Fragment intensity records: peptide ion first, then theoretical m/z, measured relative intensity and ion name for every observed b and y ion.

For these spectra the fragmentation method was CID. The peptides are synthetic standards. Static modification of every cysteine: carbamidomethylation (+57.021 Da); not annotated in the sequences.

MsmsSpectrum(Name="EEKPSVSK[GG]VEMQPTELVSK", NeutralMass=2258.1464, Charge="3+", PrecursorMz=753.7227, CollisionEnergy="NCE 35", data=[(234.145,3,"y2"),(242.624,2,"b4^2"),(288.174,2,"y5^2"),(333.213,4,"y3"),(338.697,2,"y6^2"),(387.187,5,"b3"),(446.297,6,"y4"),(451.253,2,"y8^2"),(484.240,1,"b4"),(500.259,1,"b8^2"),(516.773,4,"y9^2"),(549.793,3,"b9^2"),(571.272,2,"b5"),(575.340,3,"y5"),(581.295,3,"y10^2"),(614.314,4,"b10^2"),(630.829,5,"y11^2"),(670.341,5,"b6"),(676.388,5,"y6"),(679.835,7,"b11^2"),(743.864,4,"b12^2"),(757.373,2,"b7"),(773.440,100,"y7"),(792.390,2,"b13^2"),(795.414,11,"y13^2"),(842.914,2,"b14^2"),(844.948,3,"y14^2"),(888.464,9,"y15^2"),(901.499,18,"y8"),(907.435,3,"b15^2"),(936.990,27,"y16^2"),(963.977,4,"b16^2"),(999.511,3,"b8"),(1001.038,5,"y17^2"),(1013.512,8,"b17^2"),(1032.539,30,"y9"),(1057.028,5,"b18^2"),(1065.559,1,"y18^2"),(1098.579,3,"b9"),(1161.582,22,"y10"),(1227.622,2,"b10"),(1260.650,7,"y11"),(1358.662,1,"b11")])

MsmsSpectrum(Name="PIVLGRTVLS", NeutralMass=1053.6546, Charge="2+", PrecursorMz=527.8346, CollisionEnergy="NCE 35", data=[(211.144,34,"b2"),(219.134,9,"y2"),(288.179,2,"y5^2"),(310.213,37,"b3"),(318.202,2,"y3"),(369.237,9,"b7^2"),(419.250,62,"y4"),(423.297,27,"b4"),(475.313,79,"b9^2"),(479.308,3,"y9^2"),(480.318,3,"b5"),(575.351,5,"y5"),(632.373,65,"y6"),(636.419,5,"b6"),(737.467,6,"b7"),(745.457,53,"y7"),(836.535,45,"b8"),(844.525,100,"y8"),(949.619,7,"b9"),(957.609,5,"y9")])

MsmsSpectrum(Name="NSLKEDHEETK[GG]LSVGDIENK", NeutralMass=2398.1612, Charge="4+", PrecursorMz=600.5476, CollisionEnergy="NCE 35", data=[(202.082,2,"b2"),(261.156,11,"y2"),(275.468,1,"b7^3"),(315.166,4,"b3"),(318.482,1,"b8^3"),(338.169,2,"y6^2"),(344.169,1,"b6^2"),(361.496,2,"b9^3"),(387.703,5,"y7^2"),(390.198,7,"y3"),(412.698,9,"b7^2"),(431.219,3,"y8^2"),(439.905,3,"y11^3"),(443.261,3,"b4"),(475.892,7,"b11^3"),(477.220,16,"b8^2"),(482.919,2,"y12^3"),(487.761,5,"y9^2"),(503.282,16,"y4"),(513.586,23,"b12^3"),(525.934,9,"y13^3"),(541.741,20,"b9^2"),(542.597,30,"b13^3"),(572.304,71,"b5"),(575.620,33,"b14^3"),(592.265,31,"b10^2"),(594.627,5,"b15^3"),(608.830,2,"y10^2"),(609.962,4,"y15^3"),(618.309,15,"y5"),(632.969,7,"b16^3"),(652.976,4,"y16^3"),(659.354,7,"y11^2"),(670.664,7,"b17^3"),(675.331,100,"y6"),(687.331,7,"b6"),(695.675,6,"y17^3"),(713.334,14,"b11^2"),(713.678,21,"b18^3"),(723.875,6,"y12^2"),(733.369,14,"y18^3"),(751.693,8,"b19^3"),(762.380,16,"y19^3"),(769.876,26,"b12^2"),(774.399,27,"y7"),(788.397,5,"y13^2"),(813.392,11,"b13^2"),(824.390,2,"b7"),(856.926,2,"y14^2"),(861.431,23,"y8"),(862.926,12,"b14^2"),(891.437,3,"b15^2"),(948.950,4,"b16^2"),(953.432,2,"b8"),(974.515,3,"y9"),(1005.492,2,"b17^2"),(1082.475,1,"b9")])

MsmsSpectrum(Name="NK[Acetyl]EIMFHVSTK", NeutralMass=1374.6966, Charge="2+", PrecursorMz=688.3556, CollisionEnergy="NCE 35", data=[(248.160,3,"y2"),(285.156,48,"b2"),(286.164,3,"y5^2"),(335.193,21,"y3"),(414.198,36,"b3"),(434.261,16,"y4"),(521.263,2,"b8^2"),(527.282,23,"b4"),(546.281,4,"y9^2"),(564.779,6,"b9^2"),(571.320,30,"y5"),(615.303,3,"b10^2"),(631.334,29,"y10^2"),(658.323,14,"b5"),(718.388,42,"y6"),(805.391,8,"b6"),(849.429,76,"y7"),(942.450,17,"b7"),(962.513,66,"y8"),(1041.519,38,"b8"),(1091.555,100,"y9"),(1128.551,8,"b9"),(1229.598,4,"b10")])

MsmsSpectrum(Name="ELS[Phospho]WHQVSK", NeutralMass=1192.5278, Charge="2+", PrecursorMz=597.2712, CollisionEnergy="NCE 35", data=[(234.145,38,"y2"),(243.134,9,"b2"),(299.669,12,"y5^2"),(333.213,31,"y3"),(367.139,8,"b5^2"),(392.709,25,"y6^2"),(410.132,18,"b3"),(431.168,5,"b6^2"),(461.272,52,"y4"),(476.208,100,"y7^2"),(480.702,46,"b7^2"),(524.218,18,"b8^2"),(532.750,32,"y8^2"),(733.271,10,"b5"),(784.410,45,"y6"),(861.329,5,"b6"),(951.408,26,"y7"),(960.398,12,"b7"),(1047.430,13,"b8"),(1064.492,4,"y8")])

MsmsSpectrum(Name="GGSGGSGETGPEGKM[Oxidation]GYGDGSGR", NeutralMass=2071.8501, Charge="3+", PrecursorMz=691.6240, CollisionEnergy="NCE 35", data=[(259.104,2,"b4"),(316.125,2,"b5"),(376.194,18,"y4"),(403.157,3,"b6"),(458.185,3,"y9^2"),(491.221,5,"y5"),(522.232,5,"y10^2"),(548.242,32,"y6"),(550.743,45,"y11^2"),(589.221,3,"b8"),(615.264,5,"y12^2"),(653.272,37,"b15^2"),(663.791,48,"y13^2"),(681.783,3,"b16^2"),(711.306,15,"y7"),(742.825,73,"y15^2"),(747.290,3,"b10"),(763.315,10,"b17^2"),(768.327,18,"y8"),(807.347,24,"y16^2"),(835.857,100,"y17^2"),(849.339,8,"b19^2"),(879.373,63,"y18^2"),(907.884,68,"y19^2"),(915.362,10,"y9"),(936.395,56,"y20^2"),(973.386,6,"b12"),(979.911,8,"y21^2"),(1158.502,3,"b14")])

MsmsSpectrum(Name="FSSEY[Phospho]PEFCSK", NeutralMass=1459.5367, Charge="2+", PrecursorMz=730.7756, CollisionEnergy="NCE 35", data=[(234.145,2,"y2"),(235.108,3,"b2"),(322.140,2,"b3"),(384.173,1,"y6^2"),(394.175,8,"y3"),(451.182,6,"b4"),(505.688,6,"y7^2"),(541.244,11,"y4"),(570.209,6,"y8^2"),(657.241,17,"y10^2"),(670.286,5,"y5"),(694.212,40,"b5"),(767.339,100,"y6"),(920.307,6,"b7"),(1010.369,39,"y7"),(1067.376,5,"b8"),(1139.411,7,"y8"),(1226.443,17,"y9"),(1227.406,8,"b9"),(1313.476,3,"y10"),(1314.438,5,"b10")])